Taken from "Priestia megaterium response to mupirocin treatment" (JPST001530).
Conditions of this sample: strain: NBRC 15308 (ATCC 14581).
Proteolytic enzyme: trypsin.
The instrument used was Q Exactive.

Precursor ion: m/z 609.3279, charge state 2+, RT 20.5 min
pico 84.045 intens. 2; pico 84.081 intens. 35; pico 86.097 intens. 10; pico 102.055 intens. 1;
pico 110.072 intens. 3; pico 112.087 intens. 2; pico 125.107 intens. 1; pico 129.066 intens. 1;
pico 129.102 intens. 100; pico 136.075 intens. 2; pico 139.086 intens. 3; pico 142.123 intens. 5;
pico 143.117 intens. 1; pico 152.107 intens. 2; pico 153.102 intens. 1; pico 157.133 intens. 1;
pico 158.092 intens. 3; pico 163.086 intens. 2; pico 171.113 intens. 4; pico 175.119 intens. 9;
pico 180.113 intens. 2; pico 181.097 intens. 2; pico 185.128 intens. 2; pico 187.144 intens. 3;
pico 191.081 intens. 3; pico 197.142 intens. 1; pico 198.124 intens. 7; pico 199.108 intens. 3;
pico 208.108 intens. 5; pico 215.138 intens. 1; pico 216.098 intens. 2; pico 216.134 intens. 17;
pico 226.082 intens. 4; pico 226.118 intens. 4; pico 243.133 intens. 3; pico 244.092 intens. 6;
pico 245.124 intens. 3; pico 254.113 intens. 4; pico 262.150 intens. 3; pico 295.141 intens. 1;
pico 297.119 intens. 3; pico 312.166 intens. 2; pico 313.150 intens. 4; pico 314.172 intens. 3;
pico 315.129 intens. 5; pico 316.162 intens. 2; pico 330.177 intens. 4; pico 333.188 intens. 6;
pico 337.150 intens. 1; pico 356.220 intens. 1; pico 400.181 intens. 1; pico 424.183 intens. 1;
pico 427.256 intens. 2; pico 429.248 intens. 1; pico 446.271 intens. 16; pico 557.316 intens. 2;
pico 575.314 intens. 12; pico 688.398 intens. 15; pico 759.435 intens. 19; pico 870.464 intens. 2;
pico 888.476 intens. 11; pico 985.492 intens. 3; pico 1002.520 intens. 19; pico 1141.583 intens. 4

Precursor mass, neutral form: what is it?
In daltons, 1216.641, from (m/z − 1.00728) × 2.

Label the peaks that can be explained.
y1 +R 175.119
y2 +S 262.150
y3 +A 333.188
y4 +I 446.271
y5 +E 575.314
y6 +L 688.398
y7 +A 759.435
y8 +E 888.476
y9 +N 1002.520
b2 +SK 216.134
b3 +N 330.177
y1-NH3 158.092
y2-NH3 245.124
y3-NH3 316.162
y4-NH3 429.248
y8-H2O 870.464
y9-NH3 985.492
b2-H2O 198.124
b2-NH3 199.108
b3-H2O 312.166
b3-NH3 313.150
internal-AL-CO 157.133
internal-AL 185.128
internal-LE-CO 215.138
internal-NE-CO 216.098
internal-NE-H2O 226.082
internal-LE 243.133
internal-NE 244.092
internal-NEA-H2O 297.119
internal-EAL 314.172
internal-NEA 315.129
internal-LEI 356.220
internal-ALEI 427.256
imm. E-H2O 84.045
imm. K-NH3 84.081
imm. L/I 86.097
imm. E 102.055
imm. R-NH3 112.087

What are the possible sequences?
1) SKNEALEIASR | 99%

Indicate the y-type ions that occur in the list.
y1, y2, y3, y4, y5, y6, y7, y8 and y9.

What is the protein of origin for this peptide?
Translation initiation factor IF-3 (infC, A0A0B6AFQ7), residues 25 to 35.